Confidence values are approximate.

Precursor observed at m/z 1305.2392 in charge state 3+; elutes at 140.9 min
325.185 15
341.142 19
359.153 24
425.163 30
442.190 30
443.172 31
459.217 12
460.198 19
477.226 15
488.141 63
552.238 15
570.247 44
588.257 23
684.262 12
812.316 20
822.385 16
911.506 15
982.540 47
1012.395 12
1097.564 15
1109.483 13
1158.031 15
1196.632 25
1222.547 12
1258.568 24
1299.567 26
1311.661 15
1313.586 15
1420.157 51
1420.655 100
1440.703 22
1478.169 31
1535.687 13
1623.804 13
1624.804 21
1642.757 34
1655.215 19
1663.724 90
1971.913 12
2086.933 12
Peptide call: QTETQPC[+57.0215]DDPVQAELDDETVSDEDVDAGFRGLFSK [90%]
PTMs: carbamidomethylation on C7
Precursor neutral mass: 3912.696 Da
Annotated peaks:
325.185 15 int. PVQ
341.142 19 b3-H2O
359.153 24 b3
425.163 30 ?
442.190 30 b4-H2O
443.172 31 b4-NH3
459.217 12 ?
460.198 19 b4
477.226 15 ?
488.141 63 int. PC[+57.0215]DD
552.238 15 ?
570.247 44 b5-H2O
588.257 23 b5
684.262 12 int. PC[+57.0215]DDPV
812.316 20 ?
822.385 16 ?
911.506 15 y8
982.540 47 y9
1012.395 12 ?
1097.564 15 y10
1109.483 13 ?
1158.031 15 y21++
1196.632 25 y11
1222.547 12 y22++
1258.568 24 ?
1299.567 26 precursor-NH3+++
1311.661 15 y12
1313.586 15 y24-NH3++
1420.157 51 y26++
1420.655 100 y26++ M+1
1440.703 22 y13
1478.169 31 ?
1535.687 13 ?
1623.804 13 ?
1624.804 21 ?
1642.757 34 y15
1655.215 19 y30-NH3++
1663.724 90 y30++
1971.913 12 y18
2086.933 12 y19

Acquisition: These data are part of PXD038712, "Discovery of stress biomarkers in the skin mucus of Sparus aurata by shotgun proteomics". Sample from Sparus aurata. Protease: trypsin. Measurements were performed with Q Exactive as the instrument.